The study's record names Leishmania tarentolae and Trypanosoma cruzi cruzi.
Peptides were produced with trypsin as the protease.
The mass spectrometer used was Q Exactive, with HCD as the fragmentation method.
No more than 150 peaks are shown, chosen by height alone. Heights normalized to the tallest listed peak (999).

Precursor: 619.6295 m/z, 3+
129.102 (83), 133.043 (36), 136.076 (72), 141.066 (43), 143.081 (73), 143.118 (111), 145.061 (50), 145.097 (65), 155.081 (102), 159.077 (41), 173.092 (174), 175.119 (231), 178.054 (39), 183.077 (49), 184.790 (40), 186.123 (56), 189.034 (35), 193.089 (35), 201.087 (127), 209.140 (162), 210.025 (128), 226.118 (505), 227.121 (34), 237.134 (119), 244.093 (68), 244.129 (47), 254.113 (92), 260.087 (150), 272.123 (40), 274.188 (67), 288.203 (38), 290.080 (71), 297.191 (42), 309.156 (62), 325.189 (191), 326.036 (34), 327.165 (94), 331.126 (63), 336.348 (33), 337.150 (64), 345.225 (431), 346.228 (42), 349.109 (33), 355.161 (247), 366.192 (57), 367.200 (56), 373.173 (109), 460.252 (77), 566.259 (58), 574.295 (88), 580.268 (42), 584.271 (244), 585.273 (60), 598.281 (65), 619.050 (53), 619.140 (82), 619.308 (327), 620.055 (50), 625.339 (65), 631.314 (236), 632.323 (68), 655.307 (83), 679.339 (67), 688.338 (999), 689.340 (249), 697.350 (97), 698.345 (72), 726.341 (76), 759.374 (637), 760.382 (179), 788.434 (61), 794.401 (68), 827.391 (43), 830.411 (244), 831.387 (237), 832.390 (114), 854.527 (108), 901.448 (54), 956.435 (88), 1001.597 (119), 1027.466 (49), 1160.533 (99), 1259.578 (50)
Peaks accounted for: 143.081 internal-AA, 145.061 internal-SG, 173.092 a2, 175.119 y1, 183.077 b2-18, 201.087 b2, 226.118 internal-PQ, 227.121 internal-PQ M+1, 244.093 internal-GDA, 244.129 a3, 254.113 b3-18, 260.087 internal-SGD, 272.123 b3, 288.203 y2, 309.156 internal-TPQ-18, 325.189 internal-PQV, 327.165 internal-TPQ, 331.126 internal-SGDA, 345.225 y3, 346.228 y3 M+1, 355.161 b4-18, 373.173 b4, 460.252 y4, 574.295 y5, 580.268 b6-18, 584.271 internal-PQVSGD, 585.273 internal-PQVSGD M+1, 598.281 b6, 631.314 y6, 632.323 y6 M+1, 679.339 b7-18, 688.338 y7, 689.340 y7 M+1, 697.350 b7, 759.374 y8, 760.382 y8 M+1, 830.411 y9, 901.448 y10, 956.435 b10, 1027.466 b11, 1160.533 y13
Ranking:
#1 EAATPQVSGDAAAGGNDGLR (prob. 0.99)
Elemental formula: C74H121N25O31; Calculated mass: 1855.8660 Da; Share of listed intensity explained: 67%; Cleavages seen: 15 of 19; From protein: tRNA/rRNA methyltransferase SpoU type domain-containing protein (LtaPh_2418100, A0A640KIY7); Protein positions: 392-411; Protein's organism: Leishmania tarentolae